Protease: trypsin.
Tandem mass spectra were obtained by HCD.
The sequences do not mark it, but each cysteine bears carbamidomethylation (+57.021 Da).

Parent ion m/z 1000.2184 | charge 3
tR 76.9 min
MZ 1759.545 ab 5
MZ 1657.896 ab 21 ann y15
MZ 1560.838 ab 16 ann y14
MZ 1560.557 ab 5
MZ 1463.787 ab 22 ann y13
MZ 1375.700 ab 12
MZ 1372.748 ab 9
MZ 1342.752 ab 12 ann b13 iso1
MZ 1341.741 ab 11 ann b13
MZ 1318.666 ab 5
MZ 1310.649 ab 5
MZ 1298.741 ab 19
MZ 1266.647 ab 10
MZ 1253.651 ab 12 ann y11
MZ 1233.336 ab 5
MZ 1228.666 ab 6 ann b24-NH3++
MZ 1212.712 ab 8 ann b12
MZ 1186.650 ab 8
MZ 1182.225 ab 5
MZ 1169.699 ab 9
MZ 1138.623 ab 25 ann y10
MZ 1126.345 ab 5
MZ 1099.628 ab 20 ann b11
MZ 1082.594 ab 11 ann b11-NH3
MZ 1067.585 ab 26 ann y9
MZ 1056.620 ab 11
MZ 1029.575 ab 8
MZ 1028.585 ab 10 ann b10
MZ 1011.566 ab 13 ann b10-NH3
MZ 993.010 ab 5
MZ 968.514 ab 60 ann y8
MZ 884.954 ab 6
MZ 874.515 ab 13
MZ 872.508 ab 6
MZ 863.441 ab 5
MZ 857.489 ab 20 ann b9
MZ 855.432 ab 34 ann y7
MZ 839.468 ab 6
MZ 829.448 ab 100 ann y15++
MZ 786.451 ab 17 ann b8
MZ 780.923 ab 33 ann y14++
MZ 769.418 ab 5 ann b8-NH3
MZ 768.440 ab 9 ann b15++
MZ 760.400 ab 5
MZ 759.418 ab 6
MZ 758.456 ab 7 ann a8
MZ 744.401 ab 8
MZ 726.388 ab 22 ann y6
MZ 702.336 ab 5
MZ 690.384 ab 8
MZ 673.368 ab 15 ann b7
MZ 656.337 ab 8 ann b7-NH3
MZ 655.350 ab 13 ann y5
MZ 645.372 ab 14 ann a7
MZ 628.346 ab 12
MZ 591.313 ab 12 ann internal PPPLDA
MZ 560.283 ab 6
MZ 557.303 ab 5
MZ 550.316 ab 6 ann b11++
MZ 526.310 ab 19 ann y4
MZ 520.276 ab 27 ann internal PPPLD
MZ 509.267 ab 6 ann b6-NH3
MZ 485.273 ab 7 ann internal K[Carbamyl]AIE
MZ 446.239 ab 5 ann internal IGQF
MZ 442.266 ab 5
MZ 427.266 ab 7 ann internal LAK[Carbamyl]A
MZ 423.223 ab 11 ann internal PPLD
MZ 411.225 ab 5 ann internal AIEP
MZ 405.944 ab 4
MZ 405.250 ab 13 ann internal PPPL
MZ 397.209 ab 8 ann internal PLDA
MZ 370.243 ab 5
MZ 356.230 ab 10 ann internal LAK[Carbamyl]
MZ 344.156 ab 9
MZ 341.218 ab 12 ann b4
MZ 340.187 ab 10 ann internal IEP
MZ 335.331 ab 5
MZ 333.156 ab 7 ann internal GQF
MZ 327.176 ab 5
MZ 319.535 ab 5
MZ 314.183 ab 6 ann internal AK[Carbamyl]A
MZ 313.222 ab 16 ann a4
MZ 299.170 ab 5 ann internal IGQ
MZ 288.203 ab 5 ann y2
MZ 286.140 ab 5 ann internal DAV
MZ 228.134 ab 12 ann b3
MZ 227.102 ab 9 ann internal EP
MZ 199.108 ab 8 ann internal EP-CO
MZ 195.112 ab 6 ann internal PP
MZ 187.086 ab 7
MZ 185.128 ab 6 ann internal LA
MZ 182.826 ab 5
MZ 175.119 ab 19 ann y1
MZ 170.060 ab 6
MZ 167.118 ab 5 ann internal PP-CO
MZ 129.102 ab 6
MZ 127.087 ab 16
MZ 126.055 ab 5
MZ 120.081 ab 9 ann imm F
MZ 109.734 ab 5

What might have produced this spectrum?
LGGIGQFLAK[Carbamyl]AIEPPPLDAVIEAEHTLR
Match confidence: 99%

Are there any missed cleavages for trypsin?
Zero missed sites.

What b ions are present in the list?
b3, b4, b7, b8, b9, b10, b11, b12, b13 and b15.